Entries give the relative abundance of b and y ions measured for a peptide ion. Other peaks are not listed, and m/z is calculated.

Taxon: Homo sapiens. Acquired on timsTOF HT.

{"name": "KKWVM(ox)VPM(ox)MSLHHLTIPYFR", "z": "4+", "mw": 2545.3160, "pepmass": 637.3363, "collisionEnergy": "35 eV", "mzs": [348.197, 485.251, 592.322, 689.380, 695.388, 788.449, 796.435, 831.418, 875.951, 909.519, 1046.578], "intensities": [662, 511, 825, 569, 604, 418, 395, 999, 743, 883, 674], "ion": ["y5²⁺", "y3", "y9²⁺", "b5", "y5", "b6", "y6", "y13²⁺", "b14²⁺", "y7", "y8"]}

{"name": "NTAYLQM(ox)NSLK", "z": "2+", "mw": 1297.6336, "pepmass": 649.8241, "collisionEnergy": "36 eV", "mzs": [347.229, 450.198, 461.272, 608.307, 736.366, 849.450, 1012.513, 1083.550], "intensities": [244, 262, 138, 364, 999, 571, 856, 138], "ion": ["y3", "b4", "y4", "y5", "y6", "y7", "y8", "y9"]}

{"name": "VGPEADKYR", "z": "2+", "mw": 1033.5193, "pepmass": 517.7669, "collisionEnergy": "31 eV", "mzs": [338.182, 466.277, 581.304, 652.341, 781.384, 878.437, 935.458], "intensities": [400, 426, 599, 999, 634, 391, 434], "ion": ["y2", "y3", "y4", "y5", "y6", "y7", "y8"]}

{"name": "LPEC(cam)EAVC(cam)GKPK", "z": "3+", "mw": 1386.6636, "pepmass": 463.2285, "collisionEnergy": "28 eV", "mzs": [244.166, 340.187, 344.694, 372.261, 380.213, 429.282, 500.217, 589.313, 629.260, 637.797, 688.381, 700.297, 759.418, 799.365, 888.461, 1048.491, 1177.534], "intensities": [658, 867, 558, 356, 465, 256, 356, 728, 999, 713, 287, 387, 356, 395, 294, 511, 209], "ion": ["y2", "b3", "y6²⁺", "y3", "y7²⁺", "y4", "b4", "y5", "b5", "y11²⁺", "y6", "b6", "y7", "b7", "y8", "y9", "y10"]}

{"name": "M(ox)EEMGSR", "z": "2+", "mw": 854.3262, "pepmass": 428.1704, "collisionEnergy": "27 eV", "mzs": [277.085, 319.172, 406.128, 450.213, 579.255, 708.298], "intensities": [519, 434, 905, 273, 999, 575], "ion": ["b2", "y3", "b3", "y4", "y5", "y6"]}

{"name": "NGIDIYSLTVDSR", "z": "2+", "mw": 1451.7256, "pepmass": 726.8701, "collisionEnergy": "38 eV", "mzs": [262.151, 285.156, 377.178, 400.183, 476.246, 577.294, 676.330, 690.378, 777.410, 876.446, 940.473, 1053.557, 1168.584], "intensities": [290, 591, 518, 461, 314, 999, 188, 326, 603, 175, 746, 167, 440], "ion": ["y2", "b3", "y3", "b4", "y4", "y5", "b6", "y6", "y7", "b8", "y8", "y9", "y10"]}